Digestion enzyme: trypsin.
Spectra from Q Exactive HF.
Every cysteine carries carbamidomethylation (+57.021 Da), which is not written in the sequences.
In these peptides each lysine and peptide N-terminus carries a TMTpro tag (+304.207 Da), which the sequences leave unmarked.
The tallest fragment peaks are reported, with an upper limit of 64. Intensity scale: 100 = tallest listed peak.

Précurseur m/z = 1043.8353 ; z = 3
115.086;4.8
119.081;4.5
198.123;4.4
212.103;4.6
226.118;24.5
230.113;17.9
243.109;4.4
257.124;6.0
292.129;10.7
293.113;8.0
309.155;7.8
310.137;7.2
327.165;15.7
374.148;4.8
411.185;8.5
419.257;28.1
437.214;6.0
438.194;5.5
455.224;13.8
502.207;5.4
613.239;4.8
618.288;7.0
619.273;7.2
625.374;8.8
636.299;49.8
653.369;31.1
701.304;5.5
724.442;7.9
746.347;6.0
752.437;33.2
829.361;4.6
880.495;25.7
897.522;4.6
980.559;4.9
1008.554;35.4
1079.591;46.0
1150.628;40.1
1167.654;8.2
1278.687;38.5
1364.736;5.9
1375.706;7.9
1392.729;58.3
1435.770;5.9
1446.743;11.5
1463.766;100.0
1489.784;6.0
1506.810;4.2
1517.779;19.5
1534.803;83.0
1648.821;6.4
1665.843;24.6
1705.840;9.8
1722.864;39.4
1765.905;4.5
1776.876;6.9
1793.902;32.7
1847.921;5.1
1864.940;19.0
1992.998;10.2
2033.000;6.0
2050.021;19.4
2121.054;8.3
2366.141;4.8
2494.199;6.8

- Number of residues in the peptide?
  The peptide is 27 residues long.

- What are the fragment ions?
  198.123 int. QP-CO; 212.103 int. QT-H2O; 226.118 int. QP; 230.113 int. QT; 243.109 int. QN; 257.124 int. QQ; 292.129 y2-H2O; 293.113 y2-NH3; 309.155 int. PQT-H2O; 310.137 y2; 327.165 int. PQT; 374.148 int. MNQ; 411.185 y3; 419.257 b1; 455.224 int. QPQT; 618.288 y5-H2O; 619.273 y5-NH3; 625.374 a3; 636.299 y5; 653.369 b3; 724.442 a4; 746.347 y6-H2O; 752.437 b4; 880.495 b5; 980.559 a6; 1008.554 b6; 1079.591 b7; 1150.628 b8; 1278.687 b9; 1364.736 a10; 1375.706 b10-NH3; 1392.729 b10; 1435.770 a11; 1446.743 b11-NH3; 1463.766 b11; 1506.810 a12; 1517.779 b12-NH3; 1534.803 b12; 1648.821 b13-NH3; 1665.843 b13; 1705.840 b14-NH3; 1722.864 b14; 1765.905 a15; 1776.876 b15-NH3; 1793.902 b15; 1847.921 b16-NH3; 1864.940 b16; 1992.998 b17; 2033.000 b18-NH3; 2050.021 b18; 2121.054 b19; 2366.141 b21; 2494.199 b22

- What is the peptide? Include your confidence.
  NPHVQQAAQNAAMGAAQGAMNQPQTQY - firm, 99%

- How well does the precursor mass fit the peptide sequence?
  0.0 ppm, based on a calculated m/z of 1043.8353.

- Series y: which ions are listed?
  y2, y3 and y5.

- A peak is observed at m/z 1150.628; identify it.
  It is b8 at m/z 1150.628: the first 8 residues (NPHVQQAA), charge 1+.

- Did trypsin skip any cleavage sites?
  There are none.